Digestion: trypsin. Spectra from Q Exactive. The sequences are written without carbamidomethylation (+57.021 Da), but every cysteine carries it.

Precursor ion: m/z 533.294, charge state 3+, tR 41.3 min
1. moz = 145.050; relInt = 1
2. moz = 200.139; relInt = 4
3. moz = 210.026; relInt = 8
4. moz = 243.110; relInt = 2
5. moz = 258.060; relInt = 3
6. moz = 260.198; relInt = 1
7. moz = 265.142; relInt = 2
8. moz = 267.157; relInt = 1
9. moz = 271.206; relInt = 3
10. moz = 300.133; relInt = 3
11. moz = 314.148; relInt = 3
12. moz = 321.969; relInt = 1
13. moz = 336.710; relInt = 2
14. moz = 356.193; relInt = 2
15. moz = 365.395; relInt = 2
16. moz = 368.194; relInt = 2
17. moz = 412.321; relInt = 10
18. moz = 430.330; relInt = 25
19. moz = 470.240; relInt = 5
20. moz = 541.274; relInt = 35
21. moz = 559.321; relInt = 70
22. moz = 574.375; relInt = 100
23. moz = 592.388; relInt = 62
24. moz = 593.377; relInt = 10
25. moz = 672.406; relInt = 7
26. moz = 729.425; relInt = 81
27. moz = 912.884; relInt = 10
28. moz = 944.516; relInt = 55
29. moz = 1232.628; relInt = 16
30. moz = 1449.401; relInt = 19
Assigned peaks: y2 +IK (260.20), y5 +GNQ (559.32), y6 +L (672.41), y6++ (336.71), y7 +G (729.43), y10 +SGA (944.52), b3 +NIQ (356.19), b4 +N (470.24), b5 +A (541.27), a2 (200.14), int. QN (243.11), int. GNQ (300.13), int. QNA (314.15)
Assignment: NIQNAISGAGLGNQIK
Probability correct: 99%
Close rivals: none
Modified residues: none; Elemental formula: C67H116N22O23; Calculated monoisotopic mass: 1596.8584 Da; Matched intensity: 50%; Bonds covered: 8 of 15; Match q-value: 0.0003; Observed mass: 1596.860 Da; Residues the ladder does not order: N1-Q3, S7-A9, G12-Q14, I15-K16